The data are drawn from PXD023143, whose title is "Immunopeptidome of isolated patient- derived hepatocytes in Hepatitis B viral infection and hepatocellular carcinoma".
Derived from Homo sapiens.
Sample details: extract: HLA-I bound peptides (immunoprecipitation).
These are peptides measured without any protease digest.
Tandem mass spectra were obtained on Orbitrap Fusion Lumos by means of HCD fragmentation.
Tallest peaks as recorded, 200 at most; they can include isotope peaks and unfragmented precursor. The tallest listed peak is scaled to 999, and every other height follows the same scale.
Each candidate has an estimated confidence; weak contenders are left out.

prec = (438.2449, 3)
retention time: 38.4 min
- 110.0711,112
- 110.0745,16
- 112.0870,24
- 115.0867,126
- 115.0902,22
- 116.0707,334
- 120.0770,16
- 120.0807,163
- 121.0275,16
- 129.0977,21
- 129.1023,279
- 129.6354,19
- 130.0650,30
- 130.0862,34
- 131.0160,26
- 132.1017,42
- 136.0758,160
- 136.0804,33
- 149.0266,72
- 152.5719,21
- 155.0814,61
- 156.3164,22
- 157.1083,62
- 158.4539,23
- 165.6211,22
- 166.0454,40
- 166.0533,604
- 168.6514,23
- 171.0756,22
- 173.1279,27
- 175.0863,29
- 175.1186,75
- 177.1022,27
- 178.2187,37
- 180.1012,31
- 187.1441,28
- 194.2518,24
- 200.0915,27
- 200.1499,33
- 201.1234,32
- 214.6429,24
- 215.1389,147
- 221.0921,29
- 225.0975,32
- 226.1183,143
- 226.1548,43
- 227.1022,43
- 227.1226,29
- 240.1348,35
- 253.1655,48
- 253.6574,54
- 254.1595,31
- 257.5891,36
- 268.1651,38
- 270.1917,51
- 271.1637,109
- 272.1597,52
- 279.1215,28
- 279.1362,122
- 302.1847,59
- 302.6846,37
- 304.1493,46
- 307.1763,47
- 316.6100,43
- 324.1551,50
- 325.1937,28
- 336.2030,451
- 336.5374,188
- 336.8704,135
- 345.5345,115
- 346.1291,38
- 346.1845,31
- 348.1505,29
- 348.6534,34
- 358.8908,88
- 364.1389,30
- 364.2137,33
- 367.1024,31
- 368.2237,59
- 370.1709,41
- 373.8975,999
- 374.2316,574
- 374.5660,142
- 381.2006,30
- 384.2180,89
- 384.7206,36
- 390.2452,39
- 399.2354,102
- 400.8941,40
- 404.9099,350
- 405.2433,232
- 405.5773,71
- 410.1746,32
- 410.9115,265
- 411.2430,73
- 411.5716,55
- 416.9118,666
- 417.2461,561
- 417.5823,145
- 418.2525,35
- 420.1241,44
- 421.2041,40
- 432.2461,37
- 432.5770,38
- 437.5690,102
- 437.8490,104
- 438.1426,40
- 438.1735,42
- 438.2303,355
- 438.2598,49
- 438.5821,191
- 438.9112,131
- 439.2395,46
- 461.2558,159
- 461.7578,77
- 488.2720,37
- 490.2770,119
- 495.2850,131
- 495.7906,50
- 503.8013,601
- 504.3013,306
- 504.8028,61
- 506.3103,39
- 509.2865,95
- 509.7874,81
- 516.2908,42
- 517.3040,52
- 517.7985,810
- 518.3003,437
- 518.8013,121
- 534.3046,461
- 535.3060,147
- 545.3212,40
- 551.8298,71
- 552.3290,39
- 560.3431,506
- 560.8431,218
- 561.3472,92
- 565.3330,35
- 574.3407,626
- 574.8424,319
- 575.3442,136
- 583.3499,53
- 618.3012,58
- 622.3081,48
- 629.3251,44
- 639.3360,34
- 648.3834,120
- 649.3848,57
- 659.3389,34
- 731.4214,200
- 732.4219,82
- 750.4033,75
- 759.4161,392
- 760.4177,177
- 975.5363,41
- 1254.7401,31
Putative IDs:
#1 RRYYKPGLLM[+15.9949], 0.99
Modifications: oxidation on M10
Theoretical neutral mass: 1311.7122 Da
Precursor error: +0.5 ppm
Share of listed intensity explained: 31%
Bonds covered: 6 of 9
Peak identities: y1 at 166.0533, y2 at 279.1362, b2++ at 157.1083, b4 at 639.3360, b5++ at 384.2180, b7++ at 461.2558, b8++ at 517.7985, b9++ at 574.3407, y2-CH4SO at 215.1389, b4-NH3 at 622.3081, b5-NH3 at 750.4033, b8-NH3++ at 509.2865, b9-H2O++ at 565.3330, parent-CH4SO+++ at 416.9118, internal PGL at 268.1651, imm(R-NH3) at 112.0870, imm(Y) at 136.0758, b5++ 13C at 384.7206, parent-CH4SO+++ 13C at 417.2461, parent-CH4SO+++ 13C2 at 417.5823, b7++ 13C at 461.7578, b8-NH3++ 13C at 509.7874, b8++ 13C at 518.3003, b8++ 13C2 at 518.8013, b9++ 13C at 574.8424, b9++ 13C2 at 575.3442